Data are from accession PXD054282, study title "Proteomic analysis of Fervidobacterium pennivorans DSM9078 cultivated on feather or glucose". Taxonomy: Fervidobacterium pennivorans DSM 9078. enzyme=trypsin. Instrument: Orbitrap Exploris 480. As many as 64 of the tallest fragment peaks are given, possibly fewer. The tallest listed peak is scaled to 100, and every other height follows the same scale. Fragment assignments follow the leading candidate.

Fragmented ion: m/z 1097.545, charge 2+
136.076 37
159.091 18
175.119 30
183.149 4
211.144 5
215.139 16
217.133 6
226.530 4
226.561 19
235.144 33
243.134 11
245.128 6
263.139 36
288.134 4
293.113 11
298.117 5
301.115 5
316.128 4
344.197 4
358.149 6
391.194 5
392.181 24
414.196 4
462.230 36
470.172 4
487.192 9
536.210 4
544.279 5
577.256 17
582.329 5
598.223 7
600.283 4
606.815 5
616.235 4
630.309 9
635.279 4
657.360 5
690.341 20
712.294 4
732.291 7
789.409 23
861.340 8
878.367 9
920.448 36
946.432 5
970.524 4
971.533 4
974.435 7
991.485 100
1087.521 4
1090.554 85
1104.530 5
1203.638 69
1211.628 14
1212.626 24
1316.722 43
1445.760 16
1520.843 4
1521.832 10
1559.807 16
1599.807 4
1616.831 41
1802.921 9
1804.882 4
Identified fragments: 136.076 -> Y immonium | 159.091 -> W immonium | 175.119 -> y1+ | 215.139 -> int. EL-CO | 235.144 -> a2+ | 243.134 -> int. EL | 245.128 -> b2-H2O+ | 263.139 -> b2+ | 288.134 -> int. EW-CO | 293.113 -> int. YE | 298.117 -> int. EW-H2O | 301.115 -> int. GNE | 316.128 -> int. EW | 344.197 -> int. MVI | 358.149 -> int. WGN | 391.194 -> y3+ | 392.181 -> b3+ | 414.196 -> int. GNEL | 462.230 -> y4+ | 487.192 -> int. EWGN | 536.210 -> int. YEWG | 577.256 -> y5+ | 635.279 -> b5+ | 690.341 -> y6+ | 732.291 -> b6-NH3+ | 789.409 -> y7+ | 861.340 -> b7-NH3+ | 878.367 -> b7+ | 920.448 -> y8+ | 991.485 -> y9+ | 1090.554 -> y10+ | 1104.530 -> b9+ | 1203.638 -> y11+ | 1316.722 -> y12+ | 1445.760 -> y13+ | 1559.807 -> y14+ | 1616.831 -> y15+ | 1802.921 -> y16+
Candidate peptides:
* VYEWGNELLVAMVIDATDR [confident]
Modified residues: none
Calculated monoisotopic mass: 2193.0776 Da
Explained intensity: 83%
Bond coverage: 16 of 18
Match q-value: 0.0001
Neutral mass: 2193.075 Da
Order taken from the database: V1-Y2, T17-D18